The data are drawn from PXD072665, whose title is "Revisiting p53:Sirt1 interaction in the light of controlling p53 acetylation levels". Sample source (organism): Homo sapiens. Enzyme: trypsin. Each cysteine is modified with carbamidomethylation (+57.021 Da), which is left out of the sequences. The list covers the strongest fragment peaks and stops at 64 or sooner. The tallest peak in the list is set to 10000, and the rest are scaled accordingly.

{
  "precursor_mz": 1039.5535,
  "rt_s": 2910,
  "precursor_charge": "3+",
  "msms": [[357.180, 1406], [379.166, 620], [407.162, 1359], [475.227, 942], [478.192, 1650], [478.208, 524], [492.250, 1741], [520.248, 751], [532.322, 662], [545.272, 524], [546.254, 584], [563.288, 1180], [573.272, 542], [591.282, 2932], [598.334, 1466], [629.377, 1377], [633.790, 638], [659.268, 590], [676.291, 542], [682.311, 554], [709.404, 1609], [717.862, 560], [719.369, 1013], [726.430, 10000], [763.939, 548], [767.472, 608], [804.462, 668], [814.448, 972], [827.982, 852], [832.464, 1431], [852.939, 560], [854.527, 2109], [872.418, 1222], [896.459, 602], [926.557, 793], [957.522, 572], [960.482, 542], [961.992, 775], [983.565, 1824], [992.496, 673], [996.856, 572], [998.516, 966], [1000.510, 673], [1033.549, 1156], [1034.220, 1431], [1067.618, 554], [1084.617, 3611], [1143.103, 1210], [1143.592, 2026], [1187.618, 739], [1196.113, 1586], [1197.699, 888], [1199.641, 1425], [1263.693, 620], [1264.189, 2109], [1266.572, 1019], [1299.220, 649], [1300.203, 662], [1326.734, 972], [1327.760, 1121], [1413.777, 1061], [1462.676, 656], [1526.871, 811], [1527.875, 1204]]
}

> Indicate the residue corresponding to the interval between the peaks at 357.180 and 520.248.
The match is tyrosine (Y): gap 163.068, residue mass 163.063.

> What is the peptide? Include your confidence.
LGGEYAKLCCNPVKLSEITEKPPRTQK
Reliability: 0.99

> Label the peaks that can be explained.
| m/z | ion |
|---|---|
| 357.18 | b4 |
| 407.16 | int. GGEY |
| 492.25 | a5 |
| 520.25 | b5 |
| 532.32 | y4 |
| 563.29 | a6 |
| 573.27 | b6-H2O |
| 591.28 | b6 |
| 629.38 | y5 |
| 633.79 | b11(2+) |
| 682.31 | b12(2+) |
| 709.40 | y6-NH3 |
| 719.37 | b7 |
| 726.43 | y6 |
| 763.94 | y13(2+) |
| 804.46 | a8 |
| 814.45 | b8-H2O |
| 827.98 | y14(2+) |
| 832.46 | b8 |
| 854.53 | y7 |
| 960.48 | b17(2+) |
| 983.57 | y8 |
| 992.50 | b9 |
| 1033.55 | precursor-H2O(3+) |
| 1084.62 | y9 |
| 1143.10 | y19(2+) |
| 1187.62 | b21-NH3(2+) |
| 1196.11 | b21(2+) |
| 1197.70 | y10 |
| 1199.64 | y20(2+) |
| 1263.69 | y21(2+) |
| 1266.57 | b11 |
| 1299.22 | y22(2+) |
| 1326.73 | y11 |
| 1413.78 | y12 |
| 1462.68 | b13 |
| 1526.87 | y13 |
| 1527.88 | y13 13C |

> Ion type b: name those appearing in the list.
b4, b5, b6, b7, b8, b9, b11, b12, b13, b17 and b21.

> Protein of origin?
NAD-dependent protein deacetylase sirtuin-1 (SIRT1, Q96EB6), residues 493 to 519.